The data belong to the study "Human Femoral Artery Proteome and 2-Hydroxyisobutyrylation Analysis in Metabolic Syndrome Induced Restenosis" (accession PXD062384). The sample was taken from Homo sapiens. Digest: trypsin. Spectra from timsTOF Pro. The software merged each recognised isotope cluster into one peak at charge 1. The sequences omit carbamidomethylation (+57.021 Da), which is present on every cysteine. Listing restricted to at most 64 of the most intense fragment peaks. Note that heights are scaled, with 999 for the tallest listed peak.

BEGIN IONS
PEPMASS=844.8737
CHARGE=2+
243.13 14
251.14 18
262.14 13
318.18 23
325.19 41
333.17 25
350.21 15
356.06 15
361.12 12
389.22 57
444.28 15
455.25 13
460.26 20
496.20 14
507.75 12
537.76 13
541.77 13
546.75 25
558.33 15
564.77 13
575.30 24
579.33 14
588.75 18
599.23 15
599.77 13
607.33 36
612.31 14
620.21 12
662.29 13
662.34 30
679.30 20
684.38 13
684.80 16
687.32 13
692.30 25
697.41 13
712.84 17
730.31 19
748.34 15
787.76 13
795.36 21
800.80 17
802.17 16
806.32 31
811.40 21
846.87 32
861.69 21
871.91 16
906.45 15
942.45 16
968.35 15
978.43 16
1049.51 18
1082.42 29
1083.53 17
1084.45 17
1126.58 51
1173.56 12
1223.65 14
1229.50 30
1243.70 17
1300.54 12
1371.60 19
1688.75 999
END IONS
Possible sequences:
  [+26.0157]-YKAAFTECCQAADK - speculative
Observed mass: 1687.733 Da
Assignments: 1688.75 -> prec, 389.22 -> b3, 607.33 -> b5, 1229.50 -> y10, 1082.42 -> y9, 692.30 -> y6, 318.18 -> b2, 460.26 -> b4, 579.33 -> a5, 262.14 -> y2, 1300.54 -> y11